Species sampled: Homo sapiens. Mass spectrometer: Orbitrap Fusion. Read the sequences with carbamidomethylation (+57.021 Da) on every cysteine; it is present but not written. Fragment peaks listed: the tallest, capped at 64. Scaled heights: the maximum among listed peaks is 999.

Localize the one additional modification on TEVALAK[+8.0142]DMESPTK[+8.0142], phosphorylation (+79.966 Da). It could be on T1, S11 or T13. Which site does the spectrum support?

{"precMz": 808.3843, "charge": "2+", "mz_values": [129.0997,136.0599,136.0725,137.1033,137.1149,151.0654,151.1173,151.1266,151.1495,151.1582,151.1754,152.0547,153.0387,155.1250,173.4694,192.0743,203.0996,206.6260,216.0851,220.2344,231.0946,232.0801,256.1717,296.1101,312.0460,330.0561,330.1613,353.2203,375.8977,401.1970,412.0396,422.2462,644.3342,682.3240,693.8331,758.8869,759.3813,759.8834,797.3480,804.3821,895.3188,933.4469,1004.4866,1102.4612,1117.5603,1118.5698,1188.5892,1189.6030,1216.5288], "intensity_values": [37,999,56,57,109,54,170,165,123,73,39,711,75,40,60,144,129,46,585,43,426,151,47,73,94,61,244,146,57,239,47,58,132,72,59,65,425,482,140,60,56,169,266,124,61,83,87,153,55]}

Modification at S11 explains y2 at 256.1717 and y3 at 353.2203; modification at T13 does not. Ion(s) b2 at 231.0946, b3 at 330.1613 and y9 at 1102.4612: match for S11, no match for T1. Assigned site S11: TEVALAK[+8.0142]DMES[+79.9663]PTK[+8.0142].

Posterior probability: 0.99
Peak assignments: 137.1149 y1-H2O | 155.1250 y1 | 203.0996 a2 | 231.0946 b2 | 256.1717 y2 | 330.1613 b3 | 353.2203 y3 | 401.1970 b4 | 422.2462 y4-H3PO4 | 644.3342 y12-H3PO4(2+) | 682.3240 y6-H3PO4 | 759.3813 parent-H3PO4(2+) | 759.8834 parent-H3PO4(2+) iso1 | 797.3480 y7-H3PO4 | 895.3188 y7 | 933.4469 y8-H3PO4 | 1004.4866 y9-H3PO4 | 1102.4612 y9 | 1117.5603 y10-H3PO4 | 1118.5698 y10-H3PO4 iso1